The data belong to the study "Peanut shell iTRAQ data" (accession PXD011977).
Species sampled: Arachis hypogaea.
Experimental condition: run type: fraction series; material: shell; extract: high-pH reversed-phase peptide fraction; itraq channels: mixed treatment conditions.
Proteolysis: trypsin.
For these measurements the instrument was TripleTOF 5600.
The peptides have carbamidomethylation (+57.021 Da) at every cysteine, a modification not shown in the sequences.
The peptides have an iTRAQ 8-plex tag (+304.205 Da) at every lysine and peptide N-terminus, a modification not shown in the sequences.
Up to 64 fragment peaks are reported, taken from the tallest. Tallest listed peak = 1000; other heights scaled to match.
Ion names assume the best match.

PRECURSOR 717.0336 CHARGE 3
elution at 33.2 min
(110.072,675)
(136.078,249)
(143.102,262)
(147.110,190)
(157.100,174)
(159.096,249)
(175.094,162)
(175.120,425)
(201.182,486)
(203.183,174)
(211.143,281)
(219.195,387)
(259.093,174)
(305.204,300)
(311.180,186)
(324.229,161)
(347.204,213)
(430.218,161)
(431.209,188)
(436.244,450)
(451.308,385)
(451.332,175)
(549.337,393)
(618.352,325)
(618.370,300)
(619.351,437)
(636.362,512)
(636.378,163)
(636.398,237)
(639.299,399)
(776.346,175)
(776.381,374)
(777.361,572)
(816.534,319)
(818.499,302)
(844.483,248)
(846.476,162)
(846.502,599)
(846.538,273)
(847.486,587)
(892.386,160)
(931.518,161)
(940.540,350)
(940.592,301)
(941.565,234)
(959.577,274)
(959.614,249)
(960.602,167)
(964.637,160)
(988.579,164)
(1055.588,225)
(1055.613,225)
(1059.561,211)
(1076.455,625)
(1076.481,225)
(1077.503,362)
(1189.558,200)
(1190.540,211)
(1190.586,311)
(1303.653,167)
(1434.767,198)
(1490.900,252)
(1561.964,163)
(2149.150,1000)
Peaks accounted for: 175.120 is y1 +R; 347.204 is y3 +TA; 639.299 is y5 +YE; 776.381 is y6 +H; 1076.481 is y9 +GQD; 1189.558 is y10 +L; 436.244 is b1 +M; 549.337 is b2 +L; 636.362 is b3 +S; 846.502 is b5 +PL; 959.577 is b6 +I; 618.352 is b3-H2O; 941.565 is b6-H2O; 818.499 is a5; 324.229 is PLI internal; 110.072 is Imm-H; 136.078 is Imm-Y; 619.351 is b3-H2O isotope
Peptide call: MLSPLILGQDHYETAR selected as M+1
P(correct): 85%
Alternative assignments: none close
Chemical formula: C88[13C]7H154N25[15N]O28S
Calculated monoisotopic mass: 2147.1352 Da
Explained intensity: 34%
Backbone bonds with an ion: 10 of 15
Order not shown by the fragments: P4-L5, G8-D10, Y12-E13, T14-A15